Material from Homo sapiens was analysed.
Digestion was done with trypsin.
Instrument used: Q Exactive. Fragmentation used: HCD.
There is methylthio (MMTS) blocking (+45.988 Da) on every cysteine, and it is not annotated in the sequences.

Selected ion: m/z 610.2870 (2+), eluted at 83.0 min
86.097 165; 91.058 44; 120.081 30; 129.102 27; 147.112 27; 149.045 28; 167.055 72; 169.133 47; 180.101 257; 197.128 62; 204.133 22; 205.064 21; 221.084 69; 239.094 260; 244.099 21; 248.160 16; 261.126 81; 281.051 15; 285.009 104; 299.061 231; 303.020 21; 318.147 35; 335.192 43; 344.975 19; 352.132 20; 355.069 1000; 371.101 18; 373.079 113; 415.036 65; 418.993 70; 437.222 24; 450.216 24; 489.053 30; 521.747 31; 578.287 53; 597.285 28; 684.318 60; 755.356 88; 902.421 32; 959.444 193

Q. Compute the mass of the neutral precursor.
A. Using (m/z − 1.00728) × 2, the mass is 1218.559 Da.

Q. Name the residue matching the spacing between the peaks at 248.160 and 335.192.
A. gap=87.032; residue=serine (S); residue mass=87.032

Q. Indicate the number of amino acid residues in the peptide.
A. It contains 11 residues.

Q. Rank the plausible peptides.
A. LM[Oxidation]GFASFDSTK [99%]

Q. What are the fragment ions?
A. 147.11: y1 +K, 248.16: y2 +T, 335.19: y3 +S, 450.22: y4 +D, 597.29: y5 +F, 684.32: y6 +S, 755.36: y7 +A, 902.42: y8 +F, 959.44: y9 +G, 261.13: b2 +LM[Oxidation], 318.15: b3 +G, 129.10: y1-H2O, 197.13: b2-CH4SO, 578.29: prec-CH4SO++, 352.13: internal M[Oxidation]GF, 86.10: imm. L/I, 120.08: imm. F

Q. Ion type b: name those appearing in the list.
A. b2 and b3.

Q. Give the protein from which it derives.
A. U4/U6.U5 small nuclear ribonucleoprotein 27 kDa protein (SNRNP27, Q8WVK2), residues 106 to 116.